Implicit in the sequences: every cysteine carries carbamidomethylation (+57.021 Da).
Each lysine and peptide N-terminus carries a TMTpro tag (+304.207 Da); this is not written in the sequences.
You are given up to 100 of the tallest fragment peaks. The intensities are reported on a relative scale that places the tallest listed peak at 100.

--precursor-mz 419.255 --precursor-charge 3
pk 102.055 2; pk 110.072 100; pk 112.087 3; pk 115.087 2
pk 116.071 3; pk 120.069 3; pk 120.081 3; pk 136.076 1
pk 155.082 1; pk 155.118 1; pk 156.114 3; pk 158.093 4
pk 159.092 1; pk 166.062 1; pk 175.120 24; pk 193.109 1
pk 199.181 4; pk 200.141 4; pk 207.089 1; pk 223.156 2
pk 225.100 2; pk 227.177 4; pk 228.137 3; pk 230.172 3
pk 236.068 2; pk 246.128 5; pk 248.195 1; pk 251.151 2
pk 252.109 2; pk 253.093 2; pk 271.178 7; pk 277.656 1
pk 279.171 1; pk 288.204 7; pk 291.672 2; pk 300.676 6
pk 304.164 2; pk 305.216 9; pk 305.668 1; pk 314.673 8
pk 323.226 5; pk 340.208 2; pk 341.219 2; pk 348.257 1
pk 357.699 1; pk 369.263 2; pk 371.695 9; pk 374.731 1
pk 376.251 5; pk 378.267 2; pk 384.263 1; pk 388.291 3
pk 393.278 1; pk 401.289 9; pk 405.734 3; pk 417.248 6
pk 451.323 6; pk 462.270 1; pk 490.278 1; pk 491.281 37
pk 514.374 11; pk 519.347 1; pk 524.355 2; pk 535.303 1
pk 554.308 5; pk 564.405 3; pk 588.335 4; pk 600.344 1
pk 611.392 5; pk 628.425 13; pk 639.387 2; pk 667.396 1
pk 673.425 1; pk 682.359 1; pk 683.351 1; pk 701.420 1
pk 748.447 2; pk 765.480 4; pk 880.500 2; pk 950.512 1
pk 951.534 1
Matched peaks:
y(1): 175.120
y(2): 288.204
y(3): 401.289
y(4): 514.374
y(6): 765.480
y(7): 880.500
b(1): 376.251
b(2): 491.281
b(3)++: 314.673
b(4)++: 371.695
y(1)-NH3: 158.093
y(2)-NH3: 271.178
y(3)-NH3: 384.263
y(5)-NH3: 611.392
y(6)-NH3: 748.447
y(6)-NH3++: 374.731
b(3)-H2O++: 305.668
b(6)-NH3: 951.534
a(1): 348.257
a(3): 600.344
int. LI-CO: 199.181
int. NL-CO: 200.141
int. DH-CO: 225.100
int. LI: 227.177
int. NL: 228.137
int. HN: 252.109
int. DH: 253.093
int. NLI: 341.219
immonium H: 110.072
immonium R-NH3: 112.087
tag ion: 305.216
Match: ADHNLIIR (secure)
Elemental formula: C49[13C]7H95N15[15N]2O15
Explained intensity: 69%
Bond coverage: 7 of 7
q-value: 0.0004
Taxon: Mus musculus
Measured neutral mass: 1254.743 Da

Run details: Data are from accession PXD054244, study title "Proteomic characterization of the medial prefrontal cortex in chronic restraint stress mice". The origin of the sample is Mus musculus. Sample conditions: material: medial prefrontal cortex. The digestion used trypsin. Data were collected on Orbitrap Fusion Lumos.